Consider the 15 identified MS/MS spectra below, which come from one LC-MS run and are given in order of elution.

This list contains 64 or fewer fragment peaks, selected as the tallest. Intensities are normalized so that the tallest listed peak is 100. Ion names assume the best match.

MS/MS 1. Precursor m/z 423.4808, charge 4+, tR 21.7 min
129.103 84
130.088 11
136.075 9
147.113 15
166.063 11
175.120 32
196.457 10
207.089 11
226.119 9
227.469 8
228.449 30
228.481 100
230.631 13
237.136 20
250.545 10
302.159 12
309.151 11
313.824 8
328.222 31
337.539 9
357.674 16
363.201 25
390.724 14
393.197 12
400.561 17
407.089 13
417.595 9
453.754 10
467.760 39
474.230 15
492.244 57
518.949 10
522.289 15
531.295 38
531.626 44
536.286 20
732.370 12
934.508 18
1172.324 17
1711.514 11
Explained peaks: 175.120 y1 +R | 363.201 y3 +TS | 492.244 y4 +E | 536.286 b5 | 934.508 b8 +RLE | 467.760 b8^2 | 400.561 b10^3 +HK | 474.230 y4-18 | 302.159 y5-17^2
Leading candidate: HGDIIRLEHKETSR
ID confidence: 90%
Runners-up: none in contention
Precursor neutral mass: 1689.894 Da
Residues whose order the peaks leave open: H1-I5, R6-E8, H9-K10, T12-S13

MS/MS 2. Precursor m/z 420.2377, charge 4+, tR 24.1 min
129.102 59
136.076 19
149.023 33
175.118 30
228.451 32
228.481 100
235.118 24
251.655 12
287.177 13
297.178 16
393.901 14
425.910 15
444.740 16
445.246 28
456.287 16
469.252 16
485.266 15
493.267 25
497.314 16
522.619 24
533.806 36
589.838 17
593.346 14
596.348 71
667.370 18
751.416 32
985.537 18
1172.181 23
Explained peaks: 175.118 y1 +R | 456.287 y4 +ALP | 593.346 y5 +H | 297.178 y5^2 | 751.416 y7 +SA | 444.740 y8^2 +H | 493.267 y9^2 +P | 596.348 b6
Leading candidate: LTRAPGPPHSAHALPR
ID confidence: 90%
Runners-up: none in contention
Precursor neutral mass: 1676.922 Da
Residues whose order the peaks leave open: L1-G6, S10-A11, A13-P15

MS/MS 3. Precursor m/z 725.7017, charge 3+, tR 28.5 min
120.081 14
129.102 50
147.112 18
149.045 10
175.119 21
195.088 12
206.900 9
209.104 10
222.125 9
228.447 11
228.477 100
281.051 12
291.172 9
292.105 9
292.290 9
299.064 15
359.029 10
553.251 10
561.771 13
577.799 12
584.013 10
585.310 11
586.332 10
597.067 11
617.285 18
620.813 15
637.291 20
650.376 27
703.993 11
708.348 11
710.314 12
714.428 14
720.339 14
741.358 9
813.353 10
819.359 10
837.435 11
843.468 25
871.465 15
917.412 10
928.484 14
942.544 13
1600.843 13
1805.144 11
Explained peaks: 175.119 y1 +R | 714.428 y7 | 843.468 y8 +E | 942.544 y9 +V | 553.251 b10^2 | 617.285 b11^2 +Q
Leading candidate: KGHVSSHDEQQVEAGAVQLR
ID confidence: 90%
Runners-up: none in contention
Precursor neutral mass: 2174.083 Da
Residues whose order the peaks leave open: K1-Q10, A14-L19

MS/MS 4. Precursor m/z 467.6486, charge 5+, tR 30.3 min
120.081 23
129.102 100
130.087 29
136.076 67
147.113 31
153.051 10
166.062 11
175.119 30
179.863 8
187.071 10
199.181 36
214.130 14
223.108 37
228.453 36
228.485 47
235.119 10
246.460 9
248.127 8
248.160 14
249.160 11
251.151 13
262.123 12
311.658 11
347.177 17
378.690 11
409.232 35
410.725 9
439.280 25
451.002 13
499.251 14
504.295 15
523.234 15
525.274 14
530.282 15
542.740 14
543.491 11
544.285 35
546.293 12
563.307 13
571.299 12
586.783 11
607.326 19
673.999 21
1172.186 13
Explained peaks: 175.119 y1 +R | 409.232 y3 +PH | 607.326 y5 +PT | 214.130 b2 +RG | 523.234 b5 +GDH | 262.123 b5^2 | 311.658 b6^2 +V | 347.177 b7^2 +A | 525.274 b15^3 | 544.285 b16^3 +G
Leading candidate: RGGDHVALQPLRSEGGPPTPHR
ID confidence: 90%
Runners-up: none in contention
Precursor neutral mass: 2333.207 Da
Residues whose order the peaks leave open: R1-G2, G3-H5, L8-G15, P18-T19, P20-H21

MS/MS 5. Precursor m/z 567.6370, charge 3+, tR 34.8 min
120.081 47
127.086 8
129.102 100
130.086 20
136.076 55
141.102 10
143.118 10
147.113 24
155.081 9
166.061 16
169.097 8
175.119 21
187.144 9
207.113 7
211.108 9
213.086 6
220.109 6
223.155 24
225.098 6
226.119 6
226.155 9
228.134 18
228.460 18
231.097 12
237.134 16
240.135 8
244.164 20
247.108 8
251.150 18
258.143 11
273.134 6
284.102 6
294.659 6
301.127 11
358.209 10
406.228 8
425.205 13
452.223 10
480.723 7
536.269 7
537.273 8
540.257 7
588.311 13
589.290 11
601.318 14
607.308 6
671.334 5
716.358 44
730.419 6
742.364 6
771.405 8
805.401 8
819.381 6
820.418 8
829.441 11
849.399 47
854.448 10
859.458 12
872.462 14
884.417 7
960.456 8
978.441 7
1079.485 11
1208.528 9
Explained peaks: 147.113 y1 +K | 244.164 y2 +P | 358.209 y3 +N | 716.358 y7 | 829.441 y8 +I | 771.405 b7 | 872.462 b8 +T | 129.102 y1-18 | 130.086 y1-17 | 226.155 y2-18 | 854.448 b8-18 | 136.076 Y immonium
Leading candidate: KHGLTYATIDGSVNPK
ID confidence: 90%
Runners-up: none in contention
Precursor neutral mass: 1699.889 Da
Residues whose order the peaks leave open: K1-A7, D10-V13
Likely co-fragmented peptide: VQYTETEPYHNYR, 3+, precursor 567.26. Ions: 175.119 y1 | 228.134 b2 | 452.223 y3 | 849.399 y6 | 978.441 y7 | 1079.485 y8 | 1208.528 y9

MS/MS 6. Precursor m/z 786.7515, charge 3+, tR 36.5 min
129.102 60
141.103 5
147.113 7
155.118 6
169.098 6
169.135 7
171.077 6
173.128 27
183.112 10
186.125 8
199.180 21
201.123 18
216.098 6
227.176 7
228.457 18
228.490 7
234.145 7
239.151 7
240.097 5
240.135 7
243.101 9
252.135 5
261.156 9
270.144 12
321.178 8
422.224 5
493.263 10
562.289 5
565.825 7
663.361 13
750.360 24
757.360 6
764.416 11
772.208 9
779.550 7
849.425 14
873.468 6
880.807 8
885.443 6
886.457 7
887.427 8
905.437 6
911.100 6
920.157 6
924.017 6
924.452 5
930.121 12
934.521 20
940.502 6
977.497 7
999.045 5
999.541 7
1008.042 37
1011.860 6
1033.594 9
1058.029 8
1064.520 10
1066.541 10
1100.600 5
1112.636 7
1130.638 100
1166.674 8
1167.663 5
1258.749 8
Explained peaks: 147.113 y1 +K | 261.156 y2 +N | 562.289 y5 +TAE | 750.360 y7 +ST | 849.425 y8 +V | 977.497 y9 +Q | 1064.520 y10 +S | 1066.541 y19^2 | 227.176 b2 +LI | 1166.674 b10 | 129.102 y1-18 | 1058.029 y19-17^2 | 940.502 b17-18^2 | 199.180 a2
Leading candidate: LIQQLRQQSAQSQVSTTAENK
ID confidence: 90%
Runners-up: none in contention
Precursor neutral mass: 2357.233 Da
Residues whose order the peaks leave open: Q3-A10, S15-T16, T17-E19
Likely co-fragmented peptide: LSSTTQNNTGKPATSSANQKPVGLTGLATSSK, 4+, precursor 787.41. Ions: 201.123 b2 | 234.145 y2 | 321.178 y3 | 422.224 y4 | 493.263 y5 | 764.416 y8 | 934.521 y10 | 1033.594 y11 | 1130.638 y12

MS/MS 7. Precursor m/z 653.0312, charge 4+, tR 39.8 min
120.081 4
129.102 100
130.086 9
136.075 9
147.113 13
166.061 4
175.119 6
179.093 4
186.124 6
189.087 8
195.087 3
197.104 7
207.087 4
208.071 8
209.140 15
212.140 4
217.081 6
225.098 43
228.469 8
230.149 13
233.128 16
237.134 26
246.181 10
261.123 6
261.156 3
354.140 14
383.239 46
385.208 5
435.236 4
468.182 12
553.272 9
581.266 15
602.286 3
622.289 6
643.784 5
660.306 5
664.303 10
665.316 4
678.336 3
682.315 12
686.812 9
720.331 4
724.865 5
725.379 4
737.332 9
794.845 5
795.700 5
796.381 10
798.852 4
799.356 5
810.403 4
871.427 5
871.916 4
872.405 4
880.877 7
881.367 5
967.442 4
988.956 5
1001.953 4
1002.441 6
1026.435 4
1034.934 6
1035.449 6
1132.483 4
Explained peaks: 175.119 y1 +R | 385.208 y5^2 | 622.289 y9^2 | 686.812 y10^2 +E | 737.332 y11^2 +T | 794.845 y12^2 +D | 880.877 y14^2 +GD | 720.331 b6 | 120.081 b2-18^2 | 136.075 Y immonium
Leading candidate: QKFNDSEGDDTEETEDYRQFR
ID confidence: 90%
Runners-up: none in contention
Precursor neutral mass: 2608.096 Da
Residues whose order the peaks leave open: Q1-S6, G8-D9, E13-D16, Y17-F20

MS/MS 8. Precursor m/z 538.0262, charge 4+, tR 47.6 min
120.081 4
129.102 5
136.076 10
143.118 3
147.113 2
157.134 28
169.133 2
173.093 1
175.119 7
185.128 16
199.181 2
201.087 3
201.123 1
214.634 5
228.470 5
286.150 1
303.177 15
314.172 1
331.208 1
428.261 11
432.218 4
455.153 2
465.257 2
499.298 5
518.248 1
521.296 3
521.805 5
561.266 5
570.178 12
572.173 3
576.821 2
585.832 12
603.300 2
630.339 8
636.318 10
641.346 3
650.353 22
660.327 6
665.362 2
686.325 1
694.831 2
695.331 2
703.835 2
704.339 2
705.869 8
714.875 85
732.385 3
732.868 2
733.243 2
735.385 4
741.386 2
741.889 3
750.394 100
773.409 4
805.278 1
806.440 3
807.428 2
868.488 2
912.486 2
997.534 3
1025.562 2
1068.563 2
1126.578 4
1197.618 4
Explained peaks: 175.119 y1 +R | 331.208 y3 +VG | 428.261 y4 +P | 214.634 y4^2 | 499.298 y5 +A | 630.339 y6 +M | 173.093 b3^2 +TDK | 518.248 b8^2 | 603.300 b10^2 +LG | 660.327 b11^2 +N | 703.835 b12^2 +S | 694.831 b12-18^2 | 136.076 Y immonium | 695.331 b12-18^2 13C | 704.339 b12^2 13C
Leading candidate: TDKQRENYLGNSLMAPVGR
ID confidence: 90%
Runners-up: none in contention
Precursor neutral mass: 2148.076 Da
Residues whose order the peaks leave open: T1-K3, Q4-Y8, L9-G10, V17-G18

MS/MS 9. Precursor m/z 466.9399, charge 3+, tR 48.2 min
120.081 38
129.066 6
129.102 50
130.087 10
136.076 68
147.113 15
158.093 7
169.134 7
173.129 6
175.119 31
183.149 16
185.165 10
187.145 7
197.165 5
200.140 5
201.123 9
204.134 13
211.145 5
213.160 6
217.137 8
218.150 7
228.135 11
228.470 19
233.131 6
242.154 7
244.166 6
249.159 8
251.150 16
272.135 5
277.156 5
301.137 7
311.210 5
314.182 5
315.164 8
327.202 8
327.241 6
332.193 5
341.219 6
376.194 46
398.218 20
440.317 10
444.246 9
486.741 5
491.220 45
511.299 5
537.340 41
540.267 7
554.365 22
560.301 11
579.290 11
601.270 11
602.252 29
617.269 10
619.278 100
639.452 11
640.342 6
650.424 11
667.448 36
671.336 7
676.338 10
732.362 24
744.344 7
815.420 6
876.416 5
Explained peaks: 175.119 y1 +R | 376.194 y3 +SN | 491.220 y4 +D | 619.278 y5 +Q | 732.362 y6 +L | 327.241 b3 +KVV | 554.365 b5 +LN | 667.448 b6 +I | 158.093 y1-17 | 272.135 y2-17 | 601.270 y5-18 | 602.252 y5-17 | 301.137 y5-18^2 | 211.145 b2-17 | 537.340 b5-17 | 650.424 b6-17 | 639.452 a6 | 185.165 int(VL-28) | 200.140 int(LN-28) | 213.160 int(VL) | 228.135 int(LN) | 327.202 int(VLN) | 341.219 int(LNI)
Leading candidate: KVVLNILQDSNR
ID confidence: 99%
Runners-up: none in contention
Precursor neutral mass: 1397.798 Da
Residues whose order the peaks leave open: K1-V3, L4-N5, S10-N11

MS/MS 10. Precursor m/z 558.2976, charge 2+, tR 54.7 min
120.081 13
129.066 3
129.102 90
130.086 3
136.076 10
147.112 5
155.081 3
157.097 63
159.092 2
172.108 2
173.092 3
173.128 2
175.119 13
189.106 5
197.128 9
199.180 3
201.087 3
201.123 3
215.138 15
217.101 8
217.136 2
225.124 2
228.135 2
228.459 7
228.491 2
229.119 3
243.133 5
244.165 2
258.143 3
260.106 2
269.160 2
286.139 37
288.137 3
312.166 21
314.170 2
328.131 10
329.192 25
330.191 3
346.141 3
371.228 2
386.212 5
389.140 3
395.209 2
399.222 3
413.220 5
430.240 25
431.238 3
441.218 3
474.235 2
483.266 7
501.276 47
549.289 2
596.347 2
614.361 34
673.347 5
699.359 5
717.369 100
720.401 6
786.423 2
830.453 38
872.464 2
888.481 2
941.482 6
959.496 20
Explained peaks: 175.119 y1 +R | 329.192 y3 +PG | 430.240 y4 +T | 501.276 y5 +A | 614.361 y6 +I | 717.369 y7 +C | 830.453 y8 +I | 959.496 y9 +E | 157.097 b2 +GV | 286.139 b3 +E | 399.222 b4 +I | 941.482 b10 | 312.166 y3-17 | 483.266 y5-18 | 596.347 y6-18 | 699.359 y7-18 | 129.102 a2 | 258.143 a3 | 371.228 a4 | 549.289 precursor-18^2 | 155.081 int(PG) | 173.092 int(AT) | 189.106 int(IC-28) | 201.123 int(VE-28) | 215.138 int(EI-28) | 217.101 int(IC) | 225.124 int(EI-18) | 229.119 int(VE) | 243.133 int(EI) | 288.137 int(CIA) | 328.131 int(EIC-18) | 346.141 int(EIC)
Leading candidate: GVEICIATPGR
ID confidence: 99%
Runners-up: none in contention
Precursor neutral mass: 1114.581 Da
Residues whose order the peaks leave open: G1-V2, P9-G10

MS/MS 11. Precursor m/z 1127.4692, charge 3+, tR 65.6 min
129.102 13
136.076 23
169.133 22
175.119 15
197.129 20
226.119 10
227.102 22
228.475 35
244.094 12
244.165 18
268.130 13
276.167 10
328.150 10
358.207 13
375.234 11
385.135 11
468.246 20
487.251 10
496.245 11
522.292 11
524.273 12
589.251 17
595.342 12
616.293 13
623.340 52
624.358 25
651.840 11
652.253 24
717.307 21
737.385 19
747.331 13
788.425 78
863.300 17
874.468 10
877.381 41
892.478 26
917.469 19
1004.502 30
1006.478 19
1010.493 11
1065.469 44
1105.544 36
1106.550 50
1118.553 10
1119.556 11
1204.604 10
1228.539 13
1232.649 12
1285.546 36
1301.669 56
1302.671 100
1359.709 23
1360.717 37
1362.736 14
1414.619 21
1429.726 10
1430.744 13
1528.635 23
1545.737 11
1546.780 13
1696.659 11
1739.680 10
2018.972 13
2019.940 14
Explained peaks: 244.165 y2 +PK | 358.207 y3 +N | 487.251 y4 +E | 616.293 y5 +E | 747.331 y6 +M | 1065.469 y9 +GNF | 1228.539 y10 +Y | 1285.546 y11 +G | 1528.635 y13 +NE | 877.381 b7 | 1739.680 b15 | 129.102 y1-18 | 385.135 int(PGDD) | 136.076 Y immonium
Leading candidate: YTSHYPQPGDDGYEEINEGYGNFMEENPK
ID confidence: 90%
Runners-up: none in contention
Precursor neutral mass: 3379.386 Da
Residues whose order the peaks leave open: Y1-Q7, P8-E15, N17-E18, G21-F23, P28-K29
Likely co-fragmented peptide: TPEPVVPTAPELQPSTSTDQPVTSEPTSQVTR, 3+, precursor 1126.23. Ions: 175.119 y1 | 276.167 y2 | 328.150 b3 | 375.234 y3 | 524.273 b5 | 623.340 b6 | 788.425 y7 | 892.478 b9 | 917.469 y8 | 1004.502 y9 | 1105.544 y10 | 1301.669 y12 | 1359.709 b13 | 1429.726 y13

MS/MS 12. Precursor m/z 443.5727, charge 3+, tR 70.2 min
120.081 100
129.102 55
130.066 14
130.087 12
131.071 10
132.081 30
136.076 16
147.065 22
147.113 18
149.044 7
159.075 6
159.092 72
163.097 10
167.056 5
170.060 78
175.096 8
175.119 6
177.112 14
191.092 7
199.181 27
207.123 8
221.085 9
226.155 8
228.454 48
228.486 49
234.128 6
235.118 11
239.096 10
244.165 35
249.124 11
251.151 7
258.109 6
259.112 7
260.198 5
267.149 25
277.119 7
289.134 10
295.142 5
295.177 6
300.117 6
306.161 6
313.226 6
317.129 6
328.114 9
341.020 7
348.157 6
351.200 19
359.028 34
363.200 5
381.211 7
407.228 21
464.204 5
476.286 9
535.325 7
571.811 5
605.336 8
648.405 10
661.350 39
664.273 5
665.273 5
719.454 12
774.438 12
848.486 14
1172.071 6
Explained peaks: 147.113 y1 +K | 244.165 y2 +P | 407.228 y3 +Y | 535.325 y4 +K | 648.405 y5 +L | 719.454 y6 +A | 848.486 y7 +E | 571.811 y9^2 +FF | 129.102 y1-18 | 130.087 y1-17 | 226.155 y2-18 | 306.161 a2 | 348.157 int(FEA) | 476.286 int(ALKY) | 120.081 F immonium | 136.076 Y immonium | 159.092 W immonium
Leading candidate: WFFEALKYPK
ID confidence: 99%
Runners-up: none in contention
Precursor neutral mass: 1327.696 Da
Residues whose order the peaks leave open: none

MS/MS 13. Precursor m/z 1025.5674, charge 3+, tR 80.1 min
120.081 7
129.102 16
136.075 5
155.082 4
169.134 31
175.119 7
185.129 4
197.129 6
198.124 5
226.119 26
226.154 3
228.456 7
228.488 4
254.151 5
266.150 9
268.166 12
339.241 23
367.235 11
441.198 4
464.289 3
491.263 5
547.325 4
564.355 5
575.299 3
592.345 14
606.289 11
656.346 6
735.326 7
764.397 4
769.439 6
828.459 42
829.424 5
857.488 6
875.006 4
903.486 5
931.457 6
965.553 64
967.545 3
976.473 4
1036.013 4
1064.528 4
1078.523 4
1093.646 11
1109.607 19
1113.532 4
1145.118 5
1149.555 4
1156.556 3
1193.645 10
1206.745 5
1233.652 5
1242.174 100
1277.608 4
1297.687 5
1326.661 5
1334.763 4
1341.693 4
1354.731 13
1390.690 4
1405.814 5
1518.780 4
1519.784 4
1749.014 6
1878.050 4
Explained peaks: 175.119 y1 +R | 656.346 y7 | 769.439 y8 +L | 965.553 y10 +PV | 1093.646 y11 +K | 547.325 y11^2 | 1206.745 y12 +L | 1405.814 y14 +AQ | 1749.014 y17 +PVF | 875.006 y17^2 | 1878.050 y18 +E | 1109.607 y21^2 +PQD | 1145.118 y22^2 +A | 1193.645 y23^2 +P | 1242.174 y24^2 +P | 1354.731 y26^2 +PQ | 268.166 b3 +LGP | 367.235 b4 +V | 464.289 b5 +P | 592.345 b6 +Q | 857.488 b9 +PPA | 1326.661 b13 | 1233.652 y24-17^2 | 1297.687 y25-17^2 | 339.241 a4 | 155.082 int(GP) | 169.134 int(PV-28) | 197.129 int(PV) | 198.124 int(PQ-28) | 226.119 int(PQ) | 226.154 int(KP) | 254.151 int(GPV) | 266.150 int(PPA) | 441.198 int(DEPV) | 491.263 int(PQPPA) | 606.289 int(PPAPQD) | 120.081 F immonium
Leading candidate: LGPVPQPPAPQDEPVFAQLKPVLGAANPAR
ID confidence: 99%
Runners-up: none in contention
Precursor neutral mass: 3073.680 Da
Residues whose order the peaks leave open: L1-P3, P10-D12, P14-F16, A17-Q18, P21-V22, G24-A29

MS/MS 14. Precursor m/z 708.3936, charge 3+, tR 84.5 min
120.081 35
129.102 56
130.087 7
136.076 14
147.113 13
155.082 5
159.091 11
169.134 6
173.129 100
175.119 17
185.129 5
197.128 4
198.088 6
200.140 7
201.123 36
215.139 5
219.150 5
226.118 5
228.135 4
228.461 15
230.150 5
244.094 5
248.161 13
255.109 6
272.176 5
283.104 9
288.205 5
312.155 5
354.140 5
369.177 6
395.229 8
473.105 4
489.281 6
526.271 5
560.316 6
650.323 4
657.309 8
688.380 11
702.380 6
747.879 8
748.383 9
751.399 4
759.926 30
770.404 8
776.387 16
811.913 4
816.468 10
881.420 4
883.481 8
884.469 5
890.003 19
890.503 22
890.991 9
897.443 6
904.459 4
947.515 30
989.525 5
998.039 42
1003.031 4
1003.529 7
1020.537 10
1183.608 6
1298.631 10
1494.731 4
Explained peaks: 175.119 y1 +R | 288.205 y2 +L | 759.926 y12^2 | 816.468 y13^2 +I | 890.003 y14^2 +F | 947.515 y15^2 +D | 998.039 y16^2 +T | 230.150 b2 +KT | 702.380 b6 | 989.525 y16-17^2 | 1003.529 b8-18 | 120.081 F immonium | 136.076 Y immonium | 159.091 W immonium | 890.503 y14^2 13C
Leading candidate: KTDFIPYRDSVLTWLLR
ID confidence: 99%
Runners-up: none in contention
Precursor neutral mass: 2122.159 Da
Residues whose order the peaks leave open: Y7-L15
Likely co-fragmented peptide: SLEGGGAGPVDYHLLMMFTK, 3+, precursor 708.35. Ions: 147.113 y1 | 201.123 b2 | 248.161 y2 | 395.229 y3 | 526.271 y4 | 657.309 y5 | 883.481 y7 | 1020.537 y8 | 1183.608 y9 | 1298.631 y10

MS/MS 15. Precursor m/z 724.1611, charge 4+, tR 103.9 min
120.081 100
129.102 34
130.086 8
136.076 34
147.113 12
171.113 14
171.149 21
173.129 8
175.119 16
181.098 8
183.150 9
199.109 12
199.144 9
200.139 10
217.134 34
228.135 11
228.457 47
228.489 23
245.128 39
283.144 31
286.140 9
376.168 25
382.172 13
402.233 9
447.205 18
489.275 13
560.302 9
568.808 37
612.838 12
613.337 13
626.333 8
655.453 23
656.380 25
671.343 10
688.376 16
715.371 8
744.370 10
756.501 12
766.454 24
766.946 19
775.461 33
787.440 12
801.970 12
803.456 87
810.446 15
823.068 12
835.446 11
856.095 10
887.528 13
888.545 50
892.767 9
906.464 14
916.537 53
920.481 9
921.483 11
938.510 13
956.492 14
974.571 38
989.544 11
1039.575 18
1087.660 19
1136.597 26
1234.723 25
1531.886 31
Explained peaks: 147.113 y1 +K | 655.453 y6 | 756.501 y7 +T | 887.528 y8 +M | 974.571 y9 +S | 1087.660 y10 +L | 1234.723 y11 +F | 1531.886 y14 +PTV | 766.454 y14^2 | 801.970 y15^2 +A | 989.544 y18^2 +PFM | 656.380 b6 | 803.456 b7 +F | 402.233 b7^2 | 916.537 b8 +L | 129.102 y1-18 | 130.086 y1-17 | 775.461 a7 | 888.545 a8 | 376.168 int(PFM) | 447.205 int(PFMA) | 120.081 F immonium
Leading candidate: LFRPAAFLPFMAPTVFLSMTPLKGIK
ID confidence: 90%
Runners-up: none in contention
Precursor neutral mass: 2892.615 Da
Residues whose order the peaks leave open: L1-A6, P9-M11, P13-V15, P21-I25

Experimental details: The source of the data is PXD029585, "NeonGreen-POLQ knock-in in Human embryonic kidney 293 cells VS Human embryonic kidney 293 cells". organism=Homo sapiens. Digestion protease: trypsin. Mass spectrometer Orbitrap Exploris 480, fragmentation HCD.